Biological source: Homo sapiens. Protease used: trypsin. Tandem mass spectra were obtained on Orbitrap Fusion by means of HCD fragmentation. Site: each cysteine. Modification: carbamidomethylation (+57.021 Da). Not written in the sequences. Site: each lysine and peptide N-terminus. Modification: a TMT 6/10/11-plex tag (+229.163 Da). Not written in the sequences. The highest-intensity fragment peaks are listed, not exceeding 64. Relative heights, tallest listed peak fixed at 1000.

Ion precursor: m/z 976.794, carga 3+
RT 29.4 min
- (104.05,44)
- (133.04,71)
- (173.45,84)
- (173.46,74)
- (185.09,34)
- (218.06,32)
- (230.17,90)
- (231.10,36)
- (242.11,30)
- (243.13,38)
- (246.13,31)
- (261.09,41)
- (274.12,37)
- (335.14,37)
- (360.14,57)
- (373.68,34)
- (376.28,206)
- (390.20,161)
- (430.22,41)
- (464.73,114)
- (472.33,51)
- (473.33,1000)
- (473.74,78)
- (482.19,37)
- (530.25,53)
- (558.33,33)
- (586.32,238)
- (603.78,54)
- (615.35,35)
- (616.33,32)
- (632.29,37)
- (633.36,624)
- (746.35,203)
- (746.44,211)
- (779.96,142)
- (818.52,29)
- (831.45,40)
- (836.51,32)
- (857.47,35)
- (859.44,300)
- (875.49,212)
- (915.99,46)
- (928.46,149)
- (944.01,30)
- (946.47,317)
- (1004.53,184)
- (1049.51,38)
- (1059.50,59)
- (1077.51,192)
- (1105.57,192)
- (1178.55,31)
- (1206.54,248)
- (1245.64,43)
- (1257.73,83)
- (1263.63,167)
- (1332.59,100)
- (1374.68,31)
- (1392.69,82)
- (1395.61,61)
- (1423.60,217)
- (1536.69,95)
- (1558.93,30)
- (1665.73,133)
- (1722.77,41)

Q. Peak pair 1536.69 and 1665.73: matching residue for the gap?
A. For a gap of 129.04, the match is glutamate (E), with residue mass 129.04.

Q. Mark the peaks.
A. 376.28 y1 | 473.33 y2 | 633.36 y3 | 746.44 y4 | 875.49 y5 | 1004.53 y6 | 1105.57 y7 | 1392.69 y10 | 390.20 b1 | 586.32 b3 | 746.35 b4 | 859.44 b5 | 946.47 b6 | 1077.51 b7 | 1206.54 b8 | 1423.60 b10 | 1536.69 b11 | 1665.73 b12 | 615.35 y3-H2O | 616.33 y3-NH3 | 857.47 y5-H2O | 1245.64 y9-H2O | 1374.68 y10-H2O | 928.46 b6-H2O | 1059.50 b7-H2O | 558.33 a3 | 831.45 a5 | 1049.51 a7 | 1178.55 a8 | 1395.61 a10 | 218.06 int GC | 231.10 int TE | 243.13 int LE | 246.13 int CL-CO | 261.09 int ME | 274.12 int CL | 360.14 int TEE | 104.05 imm(M) | 133.04 imm(C(cam)) | 230.17 cleaved tag

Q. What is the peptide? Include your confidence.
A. CPVCLSMEGCLEGTTEEICPK
Estimated probability: 99%
Not ruled out: none close

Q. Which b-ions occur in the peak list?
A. b1, b3, b4, b5, b6, b7, b8, b10, b11 and b12.

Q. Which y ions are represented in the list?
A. y1, y2, y3, y4, y5, y6, y7 and y10.

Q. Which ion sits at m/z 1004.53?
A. m/z 1004.53 is due to y6, that is, the last 6 residues (EEICPK), charge 1+.

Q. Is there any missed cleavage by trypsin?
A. It has none.